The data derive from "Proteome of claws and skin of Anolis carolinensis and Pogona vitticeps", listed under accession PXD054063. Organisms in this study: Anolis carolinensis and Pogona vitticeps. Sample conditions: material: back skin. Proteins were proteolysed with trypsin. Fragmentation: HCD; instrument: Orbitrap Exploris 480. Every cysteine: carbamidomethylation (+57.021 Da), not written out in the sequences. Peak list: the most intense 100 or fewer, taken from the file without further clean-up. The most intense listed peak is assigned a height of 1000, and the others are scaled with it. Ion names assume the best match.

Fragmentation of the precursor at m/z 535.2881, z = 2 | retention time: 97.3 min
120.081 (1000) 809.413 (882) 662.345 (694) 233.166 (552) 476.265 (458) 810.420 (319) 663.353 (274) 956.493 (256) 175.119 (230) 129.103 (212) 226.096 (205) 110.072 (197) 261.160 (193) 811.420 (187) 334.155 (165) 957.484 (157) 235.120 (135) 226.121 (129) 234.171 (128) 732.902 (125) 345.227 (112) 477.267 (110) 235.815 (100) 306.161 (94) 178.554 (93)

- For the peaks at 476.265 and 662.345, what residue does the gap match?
  The residue mass of tryptophan (W) is 186.079, which matches the gap of 186.080.

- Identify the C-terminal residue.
  Arginine (R)

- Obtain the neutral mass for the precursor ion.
  The expression (m/z − 1.00728) × 2 evaluates to 1068.562 Da.

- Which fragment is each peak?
  175.119: y1 +R, 345.227: y3 +VA, 476.265: y4 +M, 662.345: y5 +W, 809.413: y6 +F, 261.160: b2 +LF, 233.166: a2, 306.161: FW-CO internal, 334.155: FW internal, 120.081: imm F, 234.171: a2 M+1, 477.267: y4 M+1, 663.353: y5 M+1, 810.420: y6 M+1, 811.420: y6 M+2

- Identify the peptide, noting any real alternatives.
  LFFWMVAR
Confidence: very strong, 99%

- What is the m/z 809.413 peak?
  m/z 809.413 is labelled y6, which refers to the last 6 residues (FWMVAR), charge 1+.

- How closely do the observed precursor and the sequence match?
  The theoretical m/z is 535.2862, which gives an error of +3.5 ppm.

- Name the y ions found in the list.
  y1, y3, y4, y5 and y6.

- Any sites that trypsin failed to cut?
  Zero missed sites.